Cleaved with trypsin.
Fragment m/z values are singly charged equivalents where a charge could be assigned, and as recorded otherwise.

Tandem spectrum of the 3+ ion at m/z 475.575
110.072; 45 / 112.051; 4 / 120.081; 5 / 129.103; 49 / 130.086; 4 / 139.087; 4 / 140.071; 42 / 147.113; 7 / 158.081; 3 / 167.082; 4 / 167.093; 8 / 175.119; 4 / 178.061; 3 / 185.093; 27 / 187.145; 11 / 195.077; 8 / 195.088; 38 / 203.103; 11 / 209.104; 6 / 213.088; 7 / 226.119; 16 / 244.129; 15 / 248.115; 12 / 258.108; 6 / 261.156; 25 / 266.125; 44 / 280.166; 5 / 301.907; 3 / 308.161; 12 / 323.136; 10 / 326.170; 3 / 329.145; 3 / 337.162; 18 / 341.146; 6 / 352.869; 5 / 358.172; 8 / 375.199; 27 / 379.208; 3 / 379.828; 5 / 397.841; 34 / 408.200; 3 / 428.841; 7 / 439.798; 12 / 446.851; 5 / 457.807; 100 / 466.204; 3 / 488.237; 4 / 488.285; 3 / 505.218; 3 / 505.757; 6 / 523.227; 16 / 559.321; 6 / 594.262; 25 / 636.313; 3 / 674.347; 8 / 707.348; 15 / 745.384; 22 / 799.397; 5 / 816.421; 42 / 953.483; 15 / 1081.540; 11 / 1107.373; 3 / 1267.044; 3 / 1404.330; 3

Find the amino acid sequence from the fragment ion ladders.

Precursor m/z 475.575, charge 3+, neutral mass 1423.703 Da.

y ions: C-terminus first, starting mass water plus a proton (19.018):
y1 147.113: +128.095 = K
y2 261.156: +114.043 = N
y3 375.199: +114.043 = N
y4 488.285: +113.086 = L/I
y5 559.321: +71.036 = A
y6 674.347: +115.026 = D
y7 745.384: +71.037 = A
y8 816.421: +71.037 = A
y9 953.483: +137.062 = H
y? 1081.540: +128.057 = possibly Q, or A + G
Remainder from the last y ion to MH+: 343.17 = residues left unassigned

Putting the steps together: [gap 343.17][gap 128.057]HAADALNNK. This is not a full sequence. Mass does not tell L from I, so L stands for either.

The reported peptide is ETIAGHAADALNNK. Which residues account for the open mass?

343.17 Da is ETI, whose residues add up to 343.174.
128.057 Da is AG, whose residues add up to 128.059.
Peptide mass: 1423.706 Da (calculated).

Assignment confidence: high, 99%
Explained peaks:
y1-H2O	129.103
Imm-H	110.072
int(AGH)	266.125
y8	816.421
y3	375.199
y2	261.156
y7	745.384
int(AGHA)	337.162
y2-NH3	244.129
y9	953.483
a2	203.103
y11	1081.540
y6	674.347
y3-NH3	358.172
y1	147.113
b2-H2O	213.088
int(AAD)	258.108
y5	559.321
y10²⁺	505.757
y8-NH3	799.397
y5²⁺	280.166
y1-NH3	130.086
int(IAGH)	379.208
y4	488.285
int(AADA)	329.145
b3-H2O	326.170